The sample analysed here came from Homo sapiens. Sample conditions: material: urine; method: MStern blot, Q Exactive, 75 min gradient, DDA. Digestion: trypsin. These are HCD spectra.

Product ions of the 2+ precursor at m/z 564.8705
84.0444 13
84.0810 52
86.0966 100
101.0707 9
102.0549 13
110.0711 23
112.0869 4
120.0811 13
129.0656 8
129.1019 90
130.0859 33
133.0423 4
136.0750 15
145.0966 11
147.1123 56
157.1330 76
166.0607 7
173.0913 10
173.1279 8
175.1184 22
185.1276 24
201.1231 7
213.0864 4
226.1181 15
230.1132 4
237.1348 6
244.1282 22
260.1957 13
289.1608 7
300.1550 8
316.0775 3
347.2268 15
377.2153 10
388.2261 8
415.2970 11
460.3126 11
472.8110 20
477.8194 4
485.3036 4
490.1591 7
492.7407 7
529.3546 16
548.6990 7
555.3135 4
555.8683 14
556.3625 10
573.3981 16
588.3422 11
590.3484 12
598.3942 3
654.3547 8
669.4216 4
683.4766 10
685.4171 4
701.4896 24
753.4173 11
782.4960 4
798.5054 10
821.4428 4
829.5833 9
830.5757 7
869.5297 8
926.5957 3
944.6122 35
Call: ALDKKLLSLK - 0.99
Precursor error: -1.2 ppm; Matched intensity: 69%; Cleavages seen: 9 of 9; Organism: Homo sapiens; Measured neutral mass: 1127.726 Da
Matched peaks: Imm-K-17 84.0810, Imm-L/I 86.0966, y1-18 129.1019, y1-17 130.0859, y1 147.1123, a2 157.1330, int. LS-28 173.1279, b2 185.1276, int. LS 201.1231, int. DK 244.1282, y2 260.1957, b3 300.1550, y3 347.2268, y7^2+ 415.2970, y4 460.3126, y8^2+ 472.8110, int. LDKK 485.3036, y9^2+ 529.3546, parent-18^2+ 555.8683, parent-17^2+ 556.3625, y5 573.3981, b6 669.4216, y6-18 683.4766, y6 701.4896, y7 829.5833, b8 869.5297, y8-18 926.5957, y8 944.6122